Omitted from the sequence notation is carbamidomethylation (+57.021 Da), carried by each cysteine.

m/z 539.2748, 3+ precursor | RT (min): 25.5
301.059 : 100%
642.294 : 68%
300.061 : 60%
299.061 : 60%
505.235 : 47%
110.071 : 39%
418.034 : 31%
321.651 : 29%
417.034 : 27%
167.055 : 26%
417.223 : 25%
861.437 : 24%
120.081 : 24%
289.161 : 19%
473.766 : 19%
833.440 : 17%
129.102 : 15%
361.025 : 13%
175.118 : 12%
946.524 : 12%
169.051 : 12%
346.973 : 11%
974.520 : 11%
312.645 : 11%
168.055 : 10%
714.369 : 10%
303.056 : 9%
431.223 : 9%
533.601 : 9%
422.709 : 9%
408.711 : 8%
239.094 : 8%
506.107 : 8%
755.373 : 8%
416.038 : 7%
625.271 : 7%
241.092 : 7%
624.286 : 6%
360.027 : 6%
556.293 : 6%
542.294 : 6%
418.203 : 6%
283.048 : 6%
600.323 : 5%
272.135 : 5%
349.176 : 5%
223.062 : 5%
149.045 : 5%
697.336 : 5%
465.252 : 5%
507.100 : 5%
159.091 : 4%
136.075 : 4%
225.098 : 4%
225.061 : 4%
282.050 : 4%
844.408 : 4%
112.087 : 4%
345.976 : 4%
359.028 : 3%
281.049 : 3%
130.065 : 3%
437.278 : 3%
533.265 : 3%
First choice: KRWENFIHSENR [very high]
Mods: none
Elemental formula: C71H106N24O20
Calculated monoisotopic mass: 1614.8015 Da
Explained intensity: 45%
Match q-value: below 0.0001
Organism: Homo sapiens
Observed mass: 1614.803 Da
Order not shown by the fragments: K1-E4
Explained peaks:
642.294  y5+
505.235  y4+
110.071  immonium H
321.651  y5++
861.437  b6+
120.081  immonium F
289.161  y2+
833.440  a6+
175.118  y1+
946.524  a7+
974.520  b7+
312.645  y5-H2O++
714.369  b5+
431.223  b6++
533.601  precursor-NH3+++
422.709  b6-NH3++
755.373  y6+
625.271  y5-NH3+
624.286  y5-H2O+
556.293  b8++
418.203  y3+
600.323  b4+
272.135  y2-NH3+
349.176  b5-NH3++
697.336  b5-NH3+
159.091  immonium W
225.098  int(HS)
844.408  b6-NH3+
112.087  immonium R-NH3
533.265  precursor-H2O+++

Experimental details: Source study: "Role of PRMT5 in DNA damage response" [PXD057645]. The biological material was derived from Homo sapiens. The protease here was trypsin. These are HCD spectra acquired on Orbitrap Exploris 240.